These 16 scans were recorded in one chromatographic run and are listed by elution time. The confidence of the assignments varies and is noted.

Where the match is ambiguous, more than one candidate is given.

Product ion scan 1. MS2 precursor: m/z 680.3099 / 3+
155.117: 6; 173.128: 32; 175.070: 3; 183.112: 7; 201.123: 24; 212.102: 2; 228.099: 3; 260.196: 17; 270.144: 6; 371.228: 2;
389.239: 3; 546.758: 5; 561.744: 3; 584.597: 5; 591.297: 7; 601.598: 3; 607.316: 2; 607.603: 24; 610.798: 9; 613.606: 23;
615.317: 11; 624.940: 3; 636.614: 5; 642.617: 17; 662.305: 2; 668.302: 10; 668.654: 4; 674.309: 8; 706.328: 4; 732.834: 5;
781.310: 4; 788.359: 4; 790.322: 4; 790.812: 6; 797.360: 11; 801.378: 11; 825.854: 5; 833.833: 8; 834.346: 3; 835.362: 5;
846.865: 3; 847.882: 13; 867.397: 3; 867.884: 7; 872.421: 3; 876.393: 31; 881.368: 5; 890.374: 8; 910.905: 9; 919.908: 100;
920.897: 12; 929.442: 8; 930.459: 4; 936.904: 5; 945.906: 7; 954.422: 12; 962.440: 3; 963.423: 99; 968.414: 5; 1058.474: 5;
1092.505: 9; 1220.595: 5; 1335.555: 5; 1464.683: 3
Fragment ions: {"260.20": "y2 +IK", "389.24": "y3 +E", "591.30": "y5 +SD", "706.33": "y6 +D", "835.36": "y7 +E", "1092.51": "y9 +KE", "546.76": "y9(2+)", "1220.60": "y10 +K", "610.80": "y10(2+)", "1464.68": "y12 +ED", "732.83": "y12(2+)", "797.36": "y13(2+) +E", "847.88": "y14(2+) +T", "876.39": "y15(2+) +G", "584.60": "y15(3+)", "919.91": "y16(2+) +S", "613.61": "y16(3+)", "963.42": "y17(2+) +S", "642.62": "y17(3+)", "201.12": "b2 +LS", "825.85": "b15(2+)", "890.37": "b16(2+) +E", "371.23": "y3-H2O", "788.36": "y13-H2O(2+)", "867.40": "y15-H2O(2+)", "867.88": "y15-NH3(2+)", "910.91": "y16-H2O(2+)", "954.42": "y17-H2O(2+)", "183.11": "b2-H2O", "270.14": "b3-H2O", "881.37": "b16-H2O(2+)", "173.13": "a2", "674.31": "precursor-H2O(3+)", "175.07": "int. SS"}
Putative peptide: LSSGTEEDKKEEDSDEIK (99%)
Explained intensity: 74%
Species: Cricetulus griseus
Residues the ladder does not order: E7-D8, K10-E11, S14-D15, I17-K18

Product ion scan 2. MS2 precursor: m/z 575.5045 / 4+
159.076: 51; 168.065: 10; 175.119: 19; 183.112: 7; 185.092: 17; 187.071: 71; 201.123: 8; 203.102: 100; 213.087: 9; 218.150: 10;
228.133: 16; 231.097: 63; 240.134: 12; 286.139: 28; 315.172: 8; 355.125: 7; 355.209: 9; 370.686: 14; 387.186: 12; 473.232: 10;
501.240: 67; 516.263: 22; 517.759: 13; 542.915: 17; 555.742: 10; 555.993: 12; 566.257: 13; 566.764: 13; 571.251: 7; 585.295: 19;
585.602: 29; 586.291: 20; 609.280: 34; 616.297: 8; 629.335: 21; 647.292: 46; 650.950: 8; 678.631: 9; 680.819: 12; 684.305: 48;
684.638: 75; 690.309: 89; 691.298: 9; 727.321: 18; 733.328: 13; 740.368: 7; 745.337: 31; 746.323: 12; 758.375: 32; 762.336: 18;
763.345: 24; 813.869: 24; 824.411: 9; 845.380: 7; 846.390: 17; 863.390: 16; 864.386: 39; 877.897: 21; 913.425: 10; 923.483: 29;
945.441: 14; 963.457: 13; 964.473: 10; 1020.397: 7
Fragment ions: {"175.12": "y1 +R", "501.24": "y4 +PND", "629.34": "y5 +K", "315.17": "y5(2+)", "758.38": "y6 +E", "516.26": "y9(2+) +SSV", "616.30": "y11(2+) +AE", "680.82": "y12(2+) +E", "745.34": "y13(2+) +E", "813.87": "y14(2+) +H", "542.92": "y14(3+)", "877.90": "y16(2+) +GA", "585.60": "y16(3+)", "913.43": "y17(2+) +A", "609.28": "y17(3+)", "647.29": "y18(3+) +N", "690.31": "y19(3+) +E", "733.33": "y20(3+) +E", "231.10": "b2 +TE", "740.37": "y6-H2O", "370.69": "y6-H2O(2+)", "213.09": "b2-H2O", "203.10": "a2", "571.25": "precursor-NH3(4+)"}
Putative peptide: TEENAGAHEEAESSVEKPNDR (99%)
Explained intensity: 49%
Species: Cricetulus griseus
Residues the ladder does not order: G6-A7, A11-E12, S13-V15, P18-D20

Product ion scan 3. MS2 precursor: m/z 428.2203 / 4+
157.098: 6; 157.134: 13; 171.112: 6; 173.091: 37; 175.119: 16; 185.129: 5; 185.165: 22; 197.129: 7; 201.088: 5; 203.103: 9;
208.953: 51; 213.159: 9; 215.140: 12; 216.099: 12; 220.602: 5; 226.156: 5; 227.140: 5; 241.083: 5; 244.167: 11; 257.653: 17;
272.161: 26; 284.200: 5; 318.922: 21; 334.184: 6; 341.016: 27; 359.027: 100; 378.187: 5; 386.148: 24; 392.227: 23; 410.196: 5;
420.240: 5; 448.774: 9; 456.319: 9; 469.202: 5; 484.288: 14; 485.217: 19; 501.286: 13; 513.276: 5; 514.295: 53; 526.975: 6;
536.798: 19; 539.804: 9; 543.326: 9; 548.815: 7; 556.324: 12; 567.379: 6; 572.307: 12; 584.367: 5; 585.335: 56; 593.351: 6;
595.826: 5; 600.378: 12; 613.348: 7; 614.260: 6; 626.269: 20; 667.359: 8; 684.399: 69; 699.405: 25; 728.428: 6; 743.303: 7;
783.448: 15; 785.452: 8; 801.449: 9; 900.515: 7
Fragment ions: {"556.32": "y5", "783.45": "y7 +VQ", "392.23": "y7(2+)", "448.77": "y8(2+) +I", "484.29": "y9(2+) +A", "548.82": "y10(2+) +E", "386.15": "b3 +C(cam)PQ", "485.22": "b4 +V", "614.26": "b5 +E", "743.30": "b6 +E", "667.36": "y6-NH3", "539.80": "y10-H2O(2+)"}
Putative peptide: C(cam)PQVEEAIVQSGHKK (99%)
Explained intensity: 15%
Species: Cricetulus griseus
Residues the ladder does not order: C1-Q3, V9-Q10, S11-K15
Likely also present: TAVAPIER [z=2] - b2 173.09, y1 175.12, b3 272.16, y4 514.30, y5 585.34, y6 684.40

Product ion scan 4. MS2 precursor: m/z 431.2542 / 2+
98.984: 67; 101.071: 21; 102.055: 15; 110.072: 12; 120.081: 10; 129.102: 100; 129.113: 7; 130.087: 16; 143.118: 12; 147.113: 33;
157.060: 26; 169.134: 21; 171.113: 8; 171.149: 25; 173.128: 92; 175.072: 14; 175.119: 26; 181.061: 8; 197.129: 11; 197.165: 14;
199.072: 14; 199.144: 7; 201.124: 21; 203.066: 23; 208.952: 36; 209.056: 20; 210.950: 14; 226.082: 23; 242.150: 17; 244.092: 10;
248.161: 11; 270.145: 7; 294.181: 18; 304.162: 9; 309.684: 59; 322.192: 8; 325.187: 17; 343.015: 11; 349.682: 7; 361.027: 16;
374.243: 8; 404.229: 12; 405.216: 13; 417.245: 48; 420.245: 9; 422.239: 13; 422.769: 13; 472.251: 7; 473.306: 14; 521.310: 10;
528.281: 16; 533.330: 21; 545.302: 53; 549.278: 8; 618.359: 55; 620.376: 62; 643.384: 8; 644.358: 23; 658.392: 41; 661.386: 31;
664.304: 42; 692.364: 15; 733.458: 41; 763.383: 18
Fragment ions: {"147.11": "y1 +K", "248.16": "y2 +T", "420.25": "y4 +TA", "533.33": "y5 +L", "661.39": "y6 +Q", "201.12": "b2 +SL", "129.10": "y1-H2O", "130.09": "y1-NH3", "643.38": "y6-H2O", "644.36": "y6-NH3", "322.19": "y6-H2O(2+)", "173.13": "a2", "101.07": "Imm-Q"}
Putative peptide: SLQLTATK (98%)
Explained intensity: 27%
Residues the ladder does not order: S1-L2, T5-A6

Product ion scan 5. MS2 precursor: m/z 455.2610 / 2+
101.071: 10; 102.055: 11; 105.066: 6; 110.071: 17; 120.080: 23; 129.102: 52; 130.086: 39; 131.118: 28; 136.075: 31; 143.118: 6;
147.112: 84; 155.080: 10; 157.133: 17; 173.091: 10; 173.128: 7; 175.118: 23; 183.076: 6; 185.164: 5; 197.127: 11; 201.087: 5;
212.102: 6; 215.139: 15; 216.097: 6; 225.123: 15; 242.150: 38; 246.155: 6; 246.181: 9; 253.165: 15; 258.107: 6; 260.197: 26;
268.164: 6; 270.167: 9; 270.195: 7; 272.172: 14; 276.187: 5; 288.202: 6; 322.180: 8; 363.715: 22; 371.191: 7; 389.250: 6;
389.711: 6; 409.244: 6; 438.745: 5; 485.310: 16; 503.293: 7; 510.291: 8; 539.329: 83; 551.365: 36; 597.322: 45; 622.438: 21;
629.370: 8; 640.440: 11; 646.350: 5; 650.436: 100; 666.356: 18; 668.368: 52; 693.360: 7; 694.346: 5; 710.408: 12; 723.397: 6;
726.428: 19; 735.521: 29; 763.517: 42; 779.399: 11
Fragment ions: {"175.12": "y1 +R", "272.17": "y2 +P", "539.33": "y5 +PAV", "270.17": "y5(2+)", "668.37": "y6 +E", "242.15": "b2 +LQ", "371.19": "b3 +E", "779.40": "y7-NH3", "389.71": "y7-H2O(2+)", "225.12": "b2-NH3", "268.16": "int. PAV", "101.07": "Imm-Q", "102.06": "Imm-E"}
Putative peptide: LQEPAVPR (95%)
Explained intensity: 24%
Species: Cricetulus griseus
Residues the ladder does not order: L1-Q2, P4-V6
Likely also present: EAISTYVK [z=2] - y1 147.11, b2 201.09, y2 246.18, y3 409.24, y4 510.29, y5 597.32, y6 710.41

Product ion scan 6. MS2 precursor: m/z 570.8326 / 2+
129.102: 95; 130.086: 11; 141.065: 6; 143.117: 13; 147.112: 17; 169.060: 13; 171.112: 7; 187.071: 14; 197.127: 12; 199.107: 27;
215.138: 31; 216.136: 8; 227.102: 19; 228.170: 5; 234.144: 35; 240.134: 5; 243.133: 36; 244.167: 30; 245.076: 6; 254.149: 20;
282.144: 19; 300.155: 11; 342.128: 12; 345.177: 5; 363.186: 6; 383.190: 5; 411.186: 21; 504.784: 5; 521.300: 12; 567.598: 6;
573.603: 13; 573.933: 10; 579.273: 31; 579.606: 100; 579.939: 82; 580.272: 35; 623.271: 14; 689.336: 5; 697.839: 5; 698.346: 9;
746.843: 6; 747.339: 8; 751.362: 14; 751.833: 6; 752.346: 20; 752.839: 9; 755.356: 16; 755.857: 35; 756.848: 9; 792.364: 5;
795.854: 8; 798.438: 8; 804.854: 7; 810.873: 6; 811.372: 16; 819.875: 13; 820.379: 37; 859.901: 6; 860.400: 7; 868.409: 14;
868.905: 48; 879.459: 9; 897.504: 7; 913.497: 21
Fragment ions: {"147.11": "y1 +K", "244.17": "y2 +P", "913.50": "y9", "521.30": "y10(2+) +K", "228.17": "b2 +VK", "798.44": "b8", "897.50": "b9 +V", "129.10": "y1-H2O", "130.09": "y1-NH3", "383.19": "b4-NH3"}
Putative peptide: VKGDVDLAVPK (90%)
Explained intensity: 18%
Residues the ladder does not order: G3-A8

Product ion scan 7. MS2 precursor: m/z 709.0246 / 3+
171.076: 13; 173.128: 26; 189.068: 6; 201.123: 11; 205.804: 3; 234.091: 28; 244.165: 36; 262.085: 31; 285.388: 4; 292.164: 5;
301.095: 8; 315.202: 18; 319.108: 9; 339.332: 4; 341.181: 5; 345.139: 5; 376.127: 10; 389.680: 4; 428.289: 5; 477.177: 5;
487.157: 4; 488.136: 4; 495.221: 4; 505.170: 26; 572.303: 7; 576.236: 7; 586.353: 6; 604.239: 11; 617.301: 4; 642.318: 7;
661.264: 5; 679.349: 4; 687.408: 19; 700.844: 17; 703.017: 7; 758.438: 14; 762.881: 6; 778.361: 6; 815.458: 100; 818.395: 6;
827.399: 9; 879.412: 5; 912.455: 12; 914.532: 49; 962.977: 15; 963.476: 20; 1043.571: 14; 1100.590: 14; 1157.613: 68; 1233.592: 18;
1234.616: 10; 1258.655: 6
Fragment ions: {"778.36": "y7", "389.68": "y7(2+)", "879.41": "y8 +T", "1233.59": "y12", "617.30": "y12(2+)", "762.88": "y14(2+) +YK", "827.40": "y15(2+) +E", "912.46": "y17(2+) +GI", "962.98": "y18(2+) +T", "642.32": "y18(3+)", "201.12": "b2 +SL", "818.40": "y15-H2O(2+)", "341.18": "b4-H2O", "1157.61": "b11-H2O", "173.13": "a2", "703.02": "precursor-H2O(3+)", "963.48": "y18(2+) isotope"}
Putative peptide: SLTGIEYKPVSATGSEDKDK (90%)
Explained intensity: 31%
Residues the ladder does not order: S1-L2, G4-I5, Y7-K8, P9-A12, G14-K20
Likely also present: C(cam)TGGEVGATSALAPK [z=2] - y2 244.17, b2 262.09, y3 315.20, b3 319.11, b4 376.13, y4 428.29, b5 505.17, y6 586.35, b6 604.24, b7 661.26, y8 758.44, y9 815.46, y10 914.53, y11 1043.57, y12 1100.59, y14 1258.66

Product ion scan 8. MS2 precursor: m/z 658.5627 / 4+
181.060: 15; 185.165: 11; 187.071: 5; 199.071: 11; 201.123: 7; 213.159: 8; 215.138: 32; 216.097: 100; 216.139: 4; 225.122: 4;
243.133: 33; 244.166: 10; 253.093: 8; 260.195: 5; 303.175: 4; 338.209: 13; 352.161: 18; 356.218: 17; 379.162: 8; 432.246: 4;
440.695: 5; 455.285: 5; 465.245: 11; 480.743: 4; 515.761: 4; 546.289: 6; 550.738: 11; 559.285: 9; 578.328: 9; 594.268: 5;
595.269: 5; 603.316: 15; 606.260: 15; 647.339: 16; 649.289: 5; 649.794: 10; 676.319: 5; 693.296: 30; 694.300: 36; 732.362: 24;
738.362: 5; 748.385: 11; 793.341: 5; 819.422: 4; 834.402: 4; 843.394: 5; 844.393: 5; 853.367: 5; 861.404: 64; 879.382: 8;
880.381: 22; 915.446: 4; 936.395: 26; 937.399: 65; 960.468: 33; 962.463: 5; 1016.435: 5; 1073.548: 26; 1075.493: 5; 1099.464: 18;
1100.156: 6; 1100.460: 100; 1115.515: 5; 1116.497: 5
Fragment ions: {"244.17": "y2 +PK", "432.25": "y4 +ST", "546.29": "y5 +N", "647.34": "y6 +T", "748.39": "y7 +T", "819.42": "y8 +A", "253.09": "b2 +DH", "352.16": "b3 +V", "465.25": "b4 +L", "578.33": "b5 +L", "738.36": "b6 +C(cam)", "793.34": "b14(2+)", "915.45": "y9-H2O", "1075.49": "y20-NH3(2+)"}
Putative peptide: DHVLLC(cam)EGEDSKSDLNATTNSTPK (90%)
Explained intensity: 12%
Residues the ladder does not order: D1-H2, E7-D14, L15-N16, S21-T22, P23-K24
Likely also present: EILVEESNVQR [z=2] - b2 243.13, b3 356.22, b4 455.29, y6 732.36, y7 861.40

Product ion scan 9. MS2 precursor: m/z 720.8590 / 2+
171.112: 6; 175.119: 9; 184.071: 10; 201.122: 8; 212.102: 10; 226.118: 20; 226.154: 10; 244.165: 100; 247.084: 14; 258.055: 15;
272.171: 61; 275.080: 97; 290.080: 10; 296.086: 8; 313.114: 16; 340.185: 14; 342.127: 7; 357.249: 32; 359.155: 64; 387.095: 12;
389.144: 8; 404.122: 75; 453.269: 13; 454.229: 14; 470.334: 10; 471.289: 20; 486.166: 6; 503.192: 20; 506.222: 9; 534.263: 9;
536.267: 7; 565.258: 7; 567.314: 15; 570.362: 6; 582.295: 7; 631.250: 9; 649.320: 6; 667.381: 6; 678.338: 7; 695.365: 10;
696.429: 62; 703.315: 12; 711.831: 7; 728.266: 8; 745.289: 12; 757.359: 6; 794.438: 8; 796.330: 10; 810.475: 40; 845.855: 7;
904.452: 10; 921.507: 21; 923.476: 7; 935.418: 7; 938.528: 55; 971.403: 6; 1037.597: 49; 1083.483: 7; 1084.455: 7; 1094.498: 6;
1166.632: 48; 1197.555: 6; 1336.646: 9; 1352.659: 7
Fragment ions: {"244.17": "y2 +PK", "357.25": "y3 +L", "470.33": "y4 +L", "696.43": "y6 +PE", "810.48": "y7 +N", "938.53": "y8 +Q", "1037.60": "y9 +V", "1166.63": "y10 +E", "275.08": "b2 +NC(cam)", "404.12": "b3 +E", "503.19": "b4 +V", "631.25": "b5 +Q", "745.29": "b6 +N", "1197.56": "b10", "226.15": "y2-H2O", "921.51": "y8-NH3", "258.06": "b2-NH3", "387.10": "b3-NH3", "486.17": "b4-NH3", "728.27": "b6-NH3", "247.08": "a2", "212.10": "int. NP", "290.08": "int. C(cam)E", "340.19": "int. PEL", "453.27": "int. PELL", "454.23": "int. NPEL"}
Putative peptide: NC(cam)EVQNPELLPK (99%)
Explained intensity: 63%
Residues the ladder does not order: N1-C2, P7-E8, P11-K12
Likely also present: KYEDIC(cam)PSTHNMDVPNIK [z=3] - y4 471.29, y5 570.36, b5 649.32, y12 1352.66

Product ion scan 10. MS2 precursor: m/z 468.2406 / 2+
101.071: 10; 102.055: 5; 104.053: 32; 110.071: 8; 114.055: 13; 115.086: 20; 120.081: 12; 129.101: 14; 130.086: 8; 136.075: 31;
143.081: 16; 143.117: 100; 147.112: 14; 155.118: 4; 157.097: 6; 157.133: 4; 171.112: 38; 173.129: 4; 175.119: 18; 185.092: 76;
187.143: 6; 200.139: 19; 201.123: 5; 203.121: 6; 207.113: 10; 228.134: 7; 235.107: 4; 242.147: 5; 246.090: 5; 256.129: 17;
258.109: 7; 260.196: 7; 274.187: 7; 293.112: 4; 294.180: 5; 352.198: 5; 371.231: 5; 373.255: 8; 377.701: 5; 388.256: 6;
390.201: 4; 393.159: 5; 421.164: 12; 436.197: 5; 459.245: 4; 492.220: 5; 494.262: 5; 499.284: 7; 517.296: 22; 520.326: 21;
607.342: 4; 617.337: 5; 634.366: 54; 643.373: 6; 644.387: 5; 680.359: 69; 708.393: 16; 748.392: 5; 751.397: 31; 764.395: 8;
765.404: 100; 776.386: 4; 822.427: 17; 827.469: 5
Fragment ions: {"147.11": "y1 +K", "260.20": "y2 +L", "388.26": "y3 +Q", "517.30": "y4 +E", "680.36": "y5 +Y", "751.40": "y6 +A", "822.43": "y7 +A", "114.06": "b1 +(ac)-A", "185.09": "b2 +A", "256.13": "b3 +A", "129.10": "y1-H2O", "130.09": "y1-NH3", "371.23": "y3-NH3", "499.28": "y4-H2O", "157.10": "a2", "228.13": "a3", "101.07": "Imm-Q", "102.06": "Imm-E", "136.08": "Imm-Y"}
Putative peptide: (ac)-AAAYEQLK (90%)
Explained intensity: 37%
Species: Cricetulus griseus
Residues the ladder does not order: none

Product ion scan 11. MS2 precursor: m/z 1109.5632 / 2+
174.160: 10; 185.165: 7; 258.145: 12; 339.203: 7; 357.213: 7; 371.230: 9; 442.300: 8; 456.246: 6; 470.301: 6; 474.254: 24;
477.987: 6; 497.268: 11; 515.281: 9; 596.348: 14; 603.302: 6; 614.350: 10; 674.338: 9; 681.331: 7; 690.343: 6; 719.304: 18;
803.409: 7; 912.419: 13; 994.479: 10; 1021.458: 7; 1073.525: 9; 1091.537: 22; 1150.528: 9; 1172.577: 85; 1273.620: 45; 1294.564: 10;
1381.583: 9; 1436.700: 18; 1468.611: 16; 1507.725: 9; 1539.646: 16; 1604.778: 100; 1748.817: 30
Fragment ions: {"474.25": "y4", "603.30": "y5 +E", "674.34": "y6 +A", "1172.58": "y11", "1273.62": "y12 +T", "1436.70": "y13 +Y", "1507.73": "y14 +A", "1604.78": "y15 +P", "1748.82": "y17 +GS", "357.21": "b4", "470.30": "b5 +L", "614.35": "b7 +GS", "258.15": "y2-H2O", "456.25": "y4-H2O", "994.48": "y20-H2O(2+)", "339.20": "b4-H2O", "596.35": "b7-H2O", "185.17": "a2", "442.30": "a5"}
Putative peptide: LVSGLGSPAYTPATTQAEPTEK (90%)
Explained intensity: 68%
Residues the ladder does not order: L1-G4, G6-S7, P12-Q16, P19-K22

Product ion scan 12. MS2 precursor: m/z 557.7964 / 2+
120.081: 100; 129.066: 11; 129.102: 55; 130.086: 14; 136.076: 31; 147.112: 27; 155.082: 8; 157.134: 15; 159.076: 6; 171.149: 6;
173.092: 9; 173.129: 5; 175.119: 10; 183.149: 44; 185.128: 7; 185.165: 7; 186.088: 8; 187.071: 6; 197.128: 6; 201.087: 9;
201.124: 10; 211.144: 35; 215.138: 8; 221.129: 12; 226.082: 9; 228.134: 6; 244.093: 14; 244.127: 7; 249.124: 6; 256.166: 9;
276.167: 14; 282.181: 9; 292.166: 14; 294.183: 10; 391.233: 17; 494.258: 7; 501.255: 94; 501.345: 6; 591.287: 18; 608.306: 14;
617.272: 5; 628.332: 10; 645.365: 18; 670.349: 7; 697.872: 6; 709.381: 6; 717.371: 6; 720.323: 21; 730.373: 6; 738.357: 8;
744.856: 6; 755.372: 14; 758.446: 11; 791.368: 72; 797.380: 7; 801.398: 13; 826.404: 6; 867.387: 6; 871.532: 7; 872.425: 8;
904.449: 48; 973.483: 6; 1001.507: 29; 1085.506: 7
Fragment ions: {"175.12": "y1 +R", "276.17": "y2 +T", "591.29": "y4 +WE", "720.32": "y5 +E", "791.37": "y6 +A", "904.45": "y7 +L", "1001.51": "y8 +P", "501.26": "y8(2+)", "211.14": "b2 +IP", "183.15": "a2", "282.18": "int. PLA"}
Putative peptide: IPLAEWETR (99%)
Explained intensity: 38%
Residues the ladder does not order: W6-E7

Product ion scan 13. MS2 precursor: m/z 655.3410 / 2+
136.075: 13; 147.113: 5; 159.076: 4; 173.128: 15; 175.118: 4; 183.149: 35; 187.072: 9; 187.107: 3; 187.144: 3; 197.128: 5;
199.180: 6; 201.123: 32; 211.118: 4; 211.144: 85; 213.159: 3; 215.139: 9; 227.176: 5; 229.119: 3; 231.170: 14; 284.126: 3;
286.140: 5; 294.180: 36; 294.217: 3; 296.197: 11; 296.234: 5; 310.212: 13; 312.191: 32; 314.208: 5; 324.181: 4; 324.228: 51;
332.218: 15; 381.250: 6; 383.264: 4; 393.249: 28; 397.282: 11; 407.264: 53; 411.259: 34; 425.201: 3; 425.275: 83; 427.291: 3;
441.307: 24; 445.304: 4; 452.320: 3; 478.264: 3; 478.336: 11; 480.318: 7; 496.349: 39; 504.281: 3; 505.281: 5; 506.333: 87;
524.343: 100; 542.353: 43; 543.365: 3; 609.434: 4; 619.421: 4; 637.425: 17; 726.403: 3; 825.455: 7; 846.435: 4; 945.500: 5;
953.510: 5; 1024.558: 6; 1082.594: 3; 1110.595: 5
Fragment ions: {"147.11": "y1 +K", "478.26": "y4 +SMI", "825.46": "y7 +SFL", "953.51": "y8 +Q", "1024.56": "y9 +A", "187.07": "b2 +GE", "286.14": "b3 +V", "159.08": "a2"}
Putative peptide: GEVAQSFLSMIK (90%)
Explained intensity: 4%
Species: Cricetulus griseus
Residues the ladder does not order: G1-E2, S6-L8, S9-I11

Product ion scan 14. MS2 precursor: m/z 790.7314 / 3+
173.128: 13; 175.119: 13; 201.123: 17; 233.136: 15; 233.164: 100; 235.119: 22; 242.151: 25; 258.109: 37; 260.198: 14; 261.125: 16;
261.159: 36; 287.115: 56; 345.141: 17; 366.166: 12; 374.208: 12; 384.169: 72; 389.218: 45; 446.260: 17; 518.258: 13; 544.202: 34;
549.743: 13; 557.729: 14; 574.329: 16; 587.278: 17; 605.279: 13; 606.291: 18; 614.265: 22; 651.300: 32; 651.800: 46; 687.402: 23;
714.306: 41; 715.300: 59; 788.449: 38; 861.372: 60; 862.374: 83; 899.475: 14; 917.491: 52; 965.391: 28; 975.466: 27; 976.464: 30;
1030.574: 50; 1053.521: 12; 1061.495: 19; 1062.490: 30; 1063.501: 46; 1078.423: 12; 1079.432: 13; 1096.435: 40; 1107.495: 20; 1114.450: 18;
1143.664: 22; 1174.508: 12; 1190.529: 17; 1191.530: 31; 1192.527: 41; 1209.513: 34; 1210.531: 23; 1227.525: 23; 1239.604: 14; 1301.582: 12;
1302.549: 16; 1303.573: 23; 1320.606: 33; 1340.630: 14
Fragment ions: {"260.20": "y2 +LK", "446.26": "y4 +GE", "574.33": "y5 +Q", "687.40": "y6 +L", "788.45": "y7 +T", "917.49": "y8 +E", "1030.57": "y9 +L", "1143.66": "y10 +L", "1114.45": "b10", "557.73": "b10(2+)", "1227.53": "b11 +L", "614.27": "b11(2+)", "1340.63": "b12 +L", "899.48": "y8-H2O", "965.39": "b9-H2O", "1096.44": "b10-H2O", "1209.51": "b11-H2O"}
Putative peptide: EPTTDHTNSMLLLETLQGELK (90%)
Explained intensity: 24%
Residues the ladder does not order: E1-M10, G18-E19, L20-K21

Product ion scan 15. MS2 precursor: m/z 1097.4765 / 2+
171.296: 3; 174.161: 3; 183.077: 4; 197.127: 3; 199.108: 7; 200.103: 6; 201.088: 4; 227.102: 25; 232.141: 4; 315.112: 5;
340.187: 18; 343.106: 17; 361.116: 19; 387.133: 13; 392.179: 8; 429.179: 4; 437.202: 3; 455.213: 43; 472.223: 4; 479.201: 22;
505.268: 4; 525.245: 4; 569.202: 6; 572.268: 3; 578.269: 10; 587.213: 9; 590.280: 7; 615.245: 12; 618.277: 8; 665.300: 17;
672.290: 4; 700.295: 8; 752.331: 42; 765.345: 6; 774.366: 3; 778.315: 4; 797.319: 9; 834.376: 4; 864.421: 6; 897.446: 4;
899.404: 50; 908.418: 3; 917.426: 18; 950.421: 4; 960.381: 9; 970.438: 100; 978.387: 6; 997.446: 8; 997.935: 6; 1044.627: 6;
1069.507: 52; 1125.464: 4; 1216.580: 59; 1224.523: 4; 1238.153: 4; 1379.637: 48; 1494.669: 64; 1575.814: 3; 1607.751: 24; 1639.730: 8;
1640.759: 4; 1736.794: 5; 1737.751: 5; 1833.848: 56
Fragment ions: {"232.14": "y2 +GR", "479.20": "y4 +SC(cam)", "578.27": "y5 +V", "665.30": "y6 +S", "752.33": "y7 +S", "899.40": "y8 +F", "970.44": "y9 +A", "1069.51": "y10 +V", "1216.58": "y11 +F", "1379.64": "y12 +Y", "1494.67": "y13 +D", "1607.75": "y14 +L", "1736.79": "y15 +E", "1833.85": "y16 +P", "917.43": "y16(2+)", "997.45": "y17(2+) +C(cam)", "201.09": "b2 +EA", "361.12": "b3 +C(cam)", "587.21": "b5 +PE", "700.30": "b6 +L", "978.39": "b8 +DY", "1125.46": "b9 +F", "1224.52": "b10 +V", "908.42": "y16-H2O(2+)", "183.08": "b2-H2O", "343.11": "b3-H2O", "569.20": "b5-H2O", "797.32": "b7-H2O", "960.38": "b8-H2O", "199.11": "int. PE-CO", "227.10": "int. PE", "340.19": "int. PEL", "387.13": "int. C(cam)PE", "392.18": "int. LDY", "455.21": "int. PELD", "618.28": "int. PELDY", "765.35": "int. PELDYF"}
Putative peptide: EAC(cam)PELDYFVAFSSVSC(cam)GR (99%)
Explained intensity: 87%
Residues the ladder does not order: E1-A2, S16-C17, G18-R19

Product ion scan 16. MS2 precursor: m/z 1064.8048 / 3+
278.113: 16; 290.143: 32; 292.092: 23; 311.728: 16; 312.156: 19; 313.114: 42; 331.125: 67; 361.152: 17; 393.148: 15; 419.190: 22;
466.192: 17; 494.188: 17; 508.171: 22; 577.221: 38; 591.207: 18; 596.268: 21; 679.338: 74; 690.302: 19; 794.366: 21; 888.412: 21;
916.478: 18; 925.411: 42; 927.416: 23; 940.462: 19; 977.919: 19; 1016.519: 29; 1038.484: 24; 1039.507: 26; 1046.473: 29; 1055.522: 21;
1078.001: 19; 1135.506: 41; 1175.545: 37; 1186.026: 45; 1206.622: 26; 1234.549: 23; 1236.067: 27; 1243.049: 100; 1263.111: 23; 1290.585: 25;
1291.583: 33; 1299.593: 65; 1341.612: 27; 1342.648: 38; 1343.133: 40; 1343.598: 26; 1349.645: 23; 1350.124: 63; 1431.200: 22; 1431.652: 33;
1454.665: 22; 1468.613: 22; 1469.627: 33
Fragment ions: {"290.14": "y2 +DR", "419.19": "y3 +E", "679.34": "y5 +FL", "794.37": "y6 +D", "925.41": "y7 +M", "1038.48": "y8 +L", "1175.55": "y9 +H", "1290.59": "y10 +D", "977.92": "y15(2+)", "1078.00": "y17(2+) +SL", "1135.51": "y18(2+) +D", "1186.03": "y19(2+) +T", "1243.05": "y20(2+) +N", "1299.59": "y21(2+) +L", "1350.12": "y22(2+) +T", "1431.65": "y23(2+) +Y", "331.13": "b3 +DTN", "494.19": "b4 +Y", "1234.55": "y20-NH3(2+)", "1341.61": "y22-NH3(2+)", "313.11": "b3-H2O", "577.22": "b5-H2O", "690.30": "b6-H2O", "466.19": "a4", "278.11": "int. NY", "1291.58": "y10 isotope"}
Putative peptide: DTNYTLNTDSLDW(ox)ALYDHLMDFLEDR (70%) / DTNYTLNTDSLDWALYDHLM(ox)DFLEDR (25%)
Too few site-determining ions to place the modification firmly.

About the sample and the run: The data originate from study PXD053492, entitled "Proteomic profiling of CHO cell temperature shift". Sample origin: Cricetulus griseus. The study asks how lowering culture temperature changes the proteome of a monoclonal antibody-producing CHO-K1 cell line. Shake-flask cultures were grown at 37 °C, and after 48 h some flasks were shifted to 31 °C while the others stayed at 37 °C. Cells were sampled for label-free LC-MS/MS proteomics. Proteins were cut into peptides with trypsin. Instrument: Orbitrap Eclipse; fragmentation: HCD.